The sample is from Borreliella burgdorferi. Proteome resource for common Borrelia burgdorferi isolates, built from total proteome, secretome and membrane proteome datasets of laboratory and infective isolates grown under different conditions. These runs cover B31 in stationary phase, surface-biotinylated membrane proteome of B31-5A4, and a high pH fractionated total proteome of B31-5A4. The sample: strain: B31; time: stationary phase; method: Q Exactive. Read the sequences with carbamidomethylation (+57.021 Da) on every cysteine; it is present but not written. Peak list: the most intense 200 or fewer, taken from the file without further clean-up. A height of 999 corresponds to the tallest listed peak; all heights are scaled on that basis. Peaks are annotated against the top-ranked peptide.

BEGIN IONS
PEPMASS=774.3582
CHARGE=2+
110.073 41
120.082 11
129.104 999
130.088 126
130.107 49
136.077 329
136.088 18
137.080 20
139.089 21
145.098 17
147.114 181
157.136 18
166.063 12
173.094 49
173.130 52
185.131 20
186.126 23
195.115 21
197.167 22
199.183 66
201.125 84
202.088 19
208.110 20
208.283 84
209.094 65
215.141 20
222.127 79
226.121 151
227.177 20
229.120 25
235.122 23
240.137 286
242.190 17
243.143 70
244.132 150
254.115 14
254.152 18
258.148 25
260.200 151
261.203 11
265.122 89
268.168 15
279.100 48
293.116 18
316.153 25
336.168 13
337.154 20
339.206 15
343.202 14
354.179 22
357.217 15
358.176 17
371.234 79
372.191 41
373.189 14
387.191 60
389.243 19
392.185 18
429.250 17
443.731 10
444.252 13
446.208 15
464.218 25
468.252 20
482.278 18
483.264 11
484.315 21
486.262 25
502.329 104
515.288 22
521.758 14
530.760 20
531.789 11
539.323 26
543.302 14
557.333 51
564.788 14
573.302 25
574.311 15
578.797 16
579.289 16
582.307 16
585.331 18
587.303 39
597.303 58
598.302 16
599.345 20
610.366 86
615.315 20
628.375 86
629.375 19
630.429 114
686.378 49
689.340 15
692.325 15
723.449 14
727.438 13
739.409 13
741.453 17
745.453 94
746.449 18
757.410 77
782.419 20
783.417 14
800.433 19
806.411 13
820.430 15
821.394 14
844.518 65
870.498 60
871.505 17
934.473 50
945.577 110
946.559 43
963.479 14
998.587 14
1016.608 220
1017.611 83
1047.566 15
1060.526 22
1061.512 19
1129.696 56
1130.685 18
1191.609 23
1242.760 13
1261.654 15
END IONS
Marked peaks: 147.114 is y1 +K, 260.200 is y2 +I, 820.430 is y6, 258.148 is b2 +KE, 371.234 is b3 +L, 484.315 is b4 +L, 129.104 is y1-18, 130.088 is y1-17, 242.190 is y2-18, 357.217 is y3-17, 240.137 is b2-18, 692.325 is b10-17^2, 110.073 is immonium H, 136.077 is immonium Y, 130.107 is y1-18 isotope, 137.080 is immonium Y isotope, 261.203 is y2 isotope
Proposed sequence: KELLY(ph)T(ph)HKNIK isolated at M+1
P(correct): 0.85
Alternative assignments: KELLY(ph)T(ph)HKN(deam)IK 0.05
A deamidated peptide is hard to tell from a heavier isotope of the unmodified one.
Theoretical neutral mass: 1545.7357 Da; Share of listed intensity explained: 38%; Bonds covered: 6 of 10; Measured neutral mass: 1546.702 Da (M+1 peak); Stretches of unproven order: K1-E2, T6-N9